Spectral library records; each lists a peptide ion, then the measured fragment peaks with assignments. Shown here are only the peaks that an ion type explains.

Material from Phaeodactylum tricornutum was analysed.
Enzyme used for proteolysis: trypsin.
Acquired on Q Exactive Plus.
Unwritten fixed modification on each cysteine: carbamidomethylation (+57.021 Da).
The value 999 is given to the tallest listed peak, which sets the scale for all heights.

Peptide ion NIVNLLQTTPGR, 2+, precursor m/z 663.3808
101.071	136	immonium Q
112.087	35	immonium R-NH3
155.080	45	internal PG
158.091	34	y1-NH3
171.112	55	internal TP-CO
175.118	215	y1
185.164	35	internal IV-CO
186.123	29	internal VN-CO
199.107	41	internal TP
199.179	64	internal LL-CO
200.138	999	a2
211.107	27	b2-NH3
212.101	38	internal QT-H2O
213.158	29	internal IV
214.117	107	internal VN
227.175	38	internal LL
228.133	539	b2
230.112	34	internal QT
232.139	28	y2
242.149	30	internal LQ
309.191	27	b3-H2O
312.164	63	y3-NH3
327.200	187	b3
329.191	211	y3
341.217	31	internal NLL
430.239	82	y4
441.242	47	b4
531.286	179	y5
537.298	32	b5-NH3
554.324	70	b5
641.328	42	y6-H2O
642.315	45	y6-NH3
659.343	263	y6
772.427	296	y7
885.512	100	y8
982.522	39	y9-NH3
999.552	350	y9
1081.586	34	y10-NH3
1098.622	349	y10
Assignment confidence: 0.99

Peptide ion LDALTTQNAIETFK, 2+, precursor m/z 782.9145
120.081	776	immonium F
129.102	999	y1-H2O
130.086	280	y1-NH3
147.112	360	y1
201.123	327	a2
229.117	764	b2
294.179	113	y2
300.154	995	b3
395.228	181	y3
506.262	113	y4-H2O
524.268	240	y4
637.354	119	y5
708.389	57	y6
717.367	160	y13-H2O(2+)
822.429	234	y7
933.469	133	y8-NH3
950.488	142	y8
1051.552	218	y9
1152.587	481	y10
1265.653	57	y11
Assignment confidence: 0.99

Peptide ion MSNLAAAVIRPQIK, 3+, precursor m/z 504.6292
129.102	871	y1-H2O
130.086	293	y1-NH3
147.112	472	y1
191.084	574	a2
214.118	241	internal AAA
219.079	308	b2
242.149	95	internal AAV
260.195	224	y2
297.155	76	internal SNL-H2O
299.170	213	internal NLA
313.186	79	internal AAAV
315.109	135	b3-H2O
315.163	353	internal SNL
333.120	198	b3
386.202	82	internal SNLA
427.283	118	y7(2+)
462.799	282	y8(2+)
485.307	194	y4
498.320	355	y9(2+)
533.837	416	y10(2+)
590.375	98	y11(2+)
641.408	218	y5
754.487	703	y6
853.557	580	y7
924.593	828	y8
995.632	999	y9
1066.665	731	y10
Assignment confidence: 0.99

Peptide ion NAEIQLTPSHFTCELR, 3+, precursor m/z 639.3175
158.092	591	a2
169.060	234	b2-NH3
173.092	46	internal AE-CO
175.118	217	y1
186.086	756	b2
187.143	68	internal LT-CO
197.128	229	internal LT-H2O
201.086	87	internal AE
214.154	160	internal IQ-CO
215.138	224	internal LT
225.097	60	internal SH
242.149	399	internal IQ
286.138	306	internal TPS
288.201	318	y2
297.118	72	b3-H2O
298.102	136	b3-NH3
315.128	551	b3
325.186	117	internal QLT-H2O
343.197	111	internal QLT
353.180	170	internal EIQ-H2O
355.232	53	internal IQL
371.192	119	internal EIQ
428.212	62	b4
481.727	290	y7(2+)
525.243	118	y8(2+)
564.762	50	y9-H2O(2+)
573.769	402	y9(2+)
577.272	91	y4
615.292	50	y10-H2O(2+)
624.293	199	y10(2+)
671.829	53	y11-H2O(2+)
678.320	292	y5
735.859	86	y12-H2O(2+)
736.352	277	y12-NH3(2+)
801.405	51	y13(2+)
825.388	468	y6
962.447	167	y7
1049.480	169	y8
1129.511	68	y9-NH3
1146.532	999	y9
1247.580	227	y10
1360.662	139	y11
Assignment confidence: 0.99

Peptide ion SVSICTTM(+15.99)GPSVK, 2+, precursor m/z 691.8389
129.102	214	y1-H2O
130.086	81	y1-NH3
133.043	192	immonium C(cam)
147.112	165	y1
159.112	999	a2
169.097	20	b2-H2O
173.128	621	internal SI-CO
183.112	25	internal SI-H2O
187.107	586	b2
201.123	172	internal SI
246.180	19	y2
256.128	504	b3-H2O
262.086	22	internal CT
274.140	313	b3
361.153	45	internal SIC
369.212	104	b4-H2O
430.264	130	y4
487.287	314	y5
489.722	64	y9-H2O(2+)
498.726	126	y9(2+)
570.321	64	y6-CH4SO
634.315	91	y6
671.368	96	y7-CH4SO
735.368	187	y7
772.418	177	y8-CH4SO
836.417	308	y8
932.448	425	y9-CH4SO
979.422	23	y9-NH3
996.445	458	y9
1109.522	55	y10
1132.562	205	y11-CH4SO
1196.562	130	y11
Assignment confidence: 0.99